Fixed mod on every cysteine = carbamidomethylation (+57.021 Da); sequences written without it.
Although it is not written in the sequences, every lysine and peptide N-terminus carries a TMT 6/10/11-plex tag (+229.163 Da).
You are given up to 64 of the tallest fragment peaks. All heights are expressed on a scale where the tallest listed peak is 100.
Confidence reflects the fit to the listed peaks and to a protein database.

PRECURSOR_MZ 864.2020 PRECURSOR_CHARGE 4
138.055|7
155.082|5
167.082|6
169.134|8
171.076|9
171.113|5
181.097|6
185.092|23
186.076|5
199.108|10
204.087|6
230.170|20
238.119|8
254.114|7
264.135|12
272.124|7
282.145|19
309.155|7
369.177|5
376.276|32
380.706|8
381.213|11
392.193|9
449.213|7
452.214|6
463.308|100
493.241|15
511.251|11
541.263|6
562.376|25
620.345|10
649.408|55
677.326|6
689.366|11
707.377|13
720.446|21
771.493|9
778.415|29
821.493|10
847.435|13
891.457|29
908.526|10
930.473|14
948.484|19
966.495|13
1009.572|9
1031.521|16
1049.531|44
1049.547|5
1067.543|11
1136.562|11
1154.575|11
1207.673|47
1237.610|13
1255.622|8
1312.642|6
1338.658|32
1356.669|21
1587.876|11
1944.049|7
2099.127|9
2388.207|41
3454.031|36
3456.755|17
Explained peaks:
376.276,y(1)
463.308,y(2)
562.376,y(3)
649.408,y(4)
720.446,y(5)
821.493,y(6)
908.526,y(7)
1009.572,y(8)
1207.673,y(10)
1587.876,y(14)
1944.049,y(18)
620.345,b(4)
707.377,b(5)
778.415,b(6)
966.495,b(8)
1067.543,b(9)
1154.575,b(10)
1255.622,b(11)
1356.669,b(12)
689.366,b(5)-H2O
847.435,b(7)-H2O
948.484,b(8)-H2O
1049.531,b(9)-H2O
1136.562,b(10)-H2O
1237.610,b(11)-H2O
1338.658,b(12)-H2O
155.082,int(PG)
167.082,int(PS-H2O)
171.113,int(TP-CO)
181.097,int(TP-H2O)
185.092,int(PS)
199.108,int(TP)
264.135,int(PSP-H2O)
282.145,int(PSP)
309.155,int(PGPG)
381.213,int(PSPV)
511.251,int(PGPGTT)
541.263,int(PGTTPS)
230.170,tag ion
Possible peptides: {"TSTTSASTTSTTPGPGTTPSPVPTTSTASVSK": "99%"}
Mass error: +0.4 ppm
Share of listed intensity explained: 71%
Cleavages seen: 19 of 31
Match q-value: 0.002
Order taken from the database: T1-T4, S7-T8, P13-G14, P15-T18, P19-V22, P23-T24

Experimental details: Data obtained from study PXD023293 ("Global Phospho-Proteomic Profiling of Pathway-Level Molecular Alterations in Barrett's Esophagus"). The biological source of the sample is Homo sapiens. Sample conditions: material: esophageal biopsy; multiplexed: Barrett's esophagus, paired adjacent normal and non-Barrett's control biopsies. Proteins were subjected to digestion with trypsin. The instrument used was Q Exactive HF-X. Processing: isotope clusters collapsed and converted to charge 1; other peaks left as measured.